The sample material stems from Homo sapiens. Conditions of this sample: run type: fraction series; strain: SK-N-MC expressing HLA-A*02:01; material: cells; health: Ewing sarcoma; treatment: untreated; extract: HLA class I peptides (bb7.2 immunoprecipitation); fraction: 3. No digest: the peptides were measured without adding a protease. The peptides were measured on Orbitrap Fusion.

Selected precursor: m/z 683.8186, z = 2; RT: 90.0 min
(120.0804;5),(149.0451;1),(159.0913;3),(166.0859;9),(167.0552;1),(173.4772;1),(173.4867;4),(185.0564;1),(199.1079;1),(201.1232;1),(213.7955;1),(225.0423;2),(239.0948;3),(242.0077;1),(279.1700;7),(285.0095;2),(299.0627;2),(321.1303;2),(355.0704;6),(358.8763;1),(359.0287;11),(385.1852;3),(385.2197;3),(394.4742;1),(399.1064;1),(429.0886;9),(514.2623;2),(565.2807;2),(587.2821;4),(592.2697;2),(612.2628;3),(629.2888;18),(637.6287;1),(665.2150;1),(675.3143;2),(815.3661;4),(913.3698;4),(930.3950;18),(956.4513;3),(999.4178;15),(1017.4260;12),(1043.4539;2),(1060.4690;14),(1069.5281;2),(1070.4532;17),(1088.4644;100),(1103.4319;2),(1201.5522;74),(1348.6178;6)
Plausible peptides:
#1 RLDEDWDSALF 0.99
PTMs: none
Calculated mass: 1365.6201 Da
Protein match: Cyclic AMP-dependent transcription factor ATF-6 alpha (ATF6, P18850)
Residues: 22-32
Residues the ladder does not order: R1-D3
Interpreted peaks:
- 166.0859: y1 +F
- 279.1700: y2 +L
- 385.2197: b3 +RLD
- 514.2623: b4 +E
- 629.2888: b5 +D
- 815.3661: b6 +W
- 930.3950: b7 +D
- 1017.4260: b8 +S
- 1088.4644: b9 +A
- 1201.5522: b10 +L
- 612.2628: b5-NH3
- 913.3698: b7-NH3
- 999.4178: b8-H2O
- 1070.4532: b9-H2O
- 592.2697: b10-H2O++
- 1060.4690: a9
- 120.0804: F immonium
- 159.0913: W immonium